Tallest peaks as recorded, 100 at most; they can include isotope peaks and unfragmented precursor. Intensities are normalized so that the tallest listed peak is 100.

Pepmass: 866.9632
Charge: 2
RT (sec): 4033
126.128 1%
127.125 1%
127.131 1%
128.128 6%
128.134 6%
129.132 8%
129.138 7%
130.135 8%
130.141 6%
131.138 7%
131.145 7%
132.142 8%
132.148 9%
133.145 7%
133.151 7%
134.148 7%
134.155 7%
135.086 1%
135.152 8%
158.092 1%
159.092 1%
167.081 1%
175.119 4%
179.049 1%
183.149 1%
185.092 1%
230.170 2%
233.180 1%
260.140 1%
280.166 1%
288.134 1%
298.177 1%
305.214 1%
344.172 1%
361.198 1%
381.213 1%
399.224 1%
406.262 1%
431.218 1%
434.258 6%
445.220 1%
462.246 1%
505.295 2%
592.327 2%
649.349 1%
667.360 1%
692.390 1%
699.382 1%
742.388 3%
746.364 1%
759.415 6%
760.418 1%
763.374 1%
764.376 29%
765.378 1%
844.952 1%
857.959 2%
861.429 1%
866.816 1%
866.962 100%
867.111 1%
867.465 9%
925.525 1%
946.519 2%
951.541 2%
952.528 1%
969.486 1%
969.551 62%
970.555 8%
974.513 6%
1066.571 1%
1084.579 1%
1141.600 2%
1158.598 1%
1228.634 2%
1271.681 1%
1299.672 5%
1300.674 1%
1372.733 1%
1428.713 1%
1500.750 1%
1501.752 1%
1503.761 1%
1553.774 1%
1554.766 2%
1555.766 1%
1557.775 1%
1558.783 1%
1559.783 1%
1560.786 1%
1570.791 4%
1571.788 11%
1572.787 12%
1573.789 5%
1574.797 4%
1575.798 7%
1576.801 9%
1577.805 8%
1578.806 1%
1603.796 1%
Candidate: (+304.21)-EASGDPIPSITWR, 99%
Formula: C71[13C]7H122N18[15N]2O24 | Mass error: +0.1 ppm | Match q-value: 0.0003 | Protein: Neural cell adhesion molecule 1 (Ncam1, P13595) | Protein's organism: Mus musculus | Precursor neutral mass: 1731.912 Da | Cleavage: one end was not made by the enzyme
Explained peaks:
126.128  reporter
127.125  reporter
127.131  reporter
128.128  reporter
128.134  reporter
129.132  reporter
129.138  reporter
130.135  reporter
130.141  reporter
131.138  reporter
131.145  reporter
132.142  reporter
132.148  reporter
133.145  reporter
133.151  reporter
134.148  reporter
134.155  reporter
135.152  reporter
158.092  y(1)-NH3
159.092  Imm-W
167.081  internal PS-H2O
175.119  y(1)
185.092  internal PS
260.140  internal TW-CO
280.166  internal IPS-H2O
288.134  internal TW
298.177  internal IPS
305.214  tag ion
344.172  y(2)-NH3
361.198  y(2)
399.224  internal PSIT
406.262  a(1)
434.258  b(1)
445.220  y(3)-NH3
462.246  y(3)
505.295  b(2)
592.327  b(3)
649.349  b(4)
742.388  y(6)-NH3
746.364  b(5)-H2O
759.415  y(6)
760.418  y(6) 13C
764.376  b(5)
765.378  b(5) 13C
857.959  p-H2O^2
861.429  b(6)
866.962  p^2
867.465  p^2 13C
946.519  a(7)
951.541  y(8)-H2O
952.528  y(8)-NH3
969.551  y(8)
970.555  y(8) 13C
974.513  b(7)
1066.571  y(9)-H2O
1084.579  y(9)
1141.600  y(10)
1158.598  b(9)
1228.634  y(11)
1271.681  b(10)
1299.672  y(12)
1300.674  y(12) 13C
1372.733  b(11)

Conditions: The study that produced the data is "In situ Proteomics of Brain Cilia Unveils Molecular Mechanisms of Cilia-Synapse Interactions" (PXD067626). Sampled organism(s): Mus musculus. Conditions of this sample: extract: streptavidin-enriched biotinylated proteins; fraction: fraction 5. Proteins were cut into peptides with trypsin. The fragmentation method was HCD.